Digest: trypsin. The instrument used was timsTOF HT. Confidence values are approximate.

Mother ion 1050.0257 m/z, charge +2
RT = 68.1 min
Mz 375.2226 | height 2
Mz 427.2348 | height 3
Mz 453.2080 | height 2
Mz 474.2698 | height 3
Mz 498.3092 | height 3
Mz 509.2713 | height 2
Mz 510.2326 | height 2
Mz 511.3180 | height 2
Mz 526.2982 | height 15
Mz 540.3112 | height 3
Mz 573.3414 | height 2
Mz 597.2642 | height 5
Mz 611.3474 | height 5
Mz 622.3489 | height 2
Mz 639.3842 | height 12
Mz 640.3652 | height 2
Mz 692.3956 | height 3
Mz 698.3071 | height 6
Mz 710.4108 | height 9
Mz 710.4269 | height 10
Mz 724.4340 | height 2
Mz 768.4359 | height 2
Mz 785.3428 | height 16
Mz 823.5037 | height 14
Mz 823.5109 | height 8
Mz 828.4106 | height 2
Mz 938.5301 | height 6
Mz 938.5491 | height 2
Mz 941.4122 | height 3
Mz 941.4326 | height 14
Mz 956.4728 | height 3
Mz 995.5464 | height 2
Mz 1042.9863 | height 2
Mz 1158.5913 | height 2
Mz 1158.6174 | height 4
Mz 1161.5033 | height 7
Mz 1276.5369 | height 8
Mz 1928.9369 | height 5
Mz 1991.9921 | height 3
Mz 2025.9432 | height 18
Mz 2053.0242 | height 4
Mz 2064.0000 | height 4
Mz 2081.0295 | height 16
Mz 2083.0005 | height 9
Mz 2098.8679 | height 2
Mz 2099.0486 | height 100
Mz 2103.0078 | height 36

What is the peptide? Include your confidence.
- VAQQVLALDGYGVSTSGDYR: confident, 99%

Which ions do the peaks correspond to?
  2099.0486 precursor
  785.3428 y7
  526.2982 b5
  823.5037 b8
  941.4326 y9
  639.3842 b6
  710.4269 b7
  1276.5369 y12
  1161.5033 y11
  938.5301 b9
  698.3071 y6
  597.2642 y5
  1928.9369 y18
  1158.6174 b11
  956.4728 y18-NH3^2
  427.2348 b4
  622.3489 b6-NH3
  509.2713 b5-NH3
  995.5464 b10
  828.4106 y16-NH3^2
  510.2326 y4
  453.2080 y3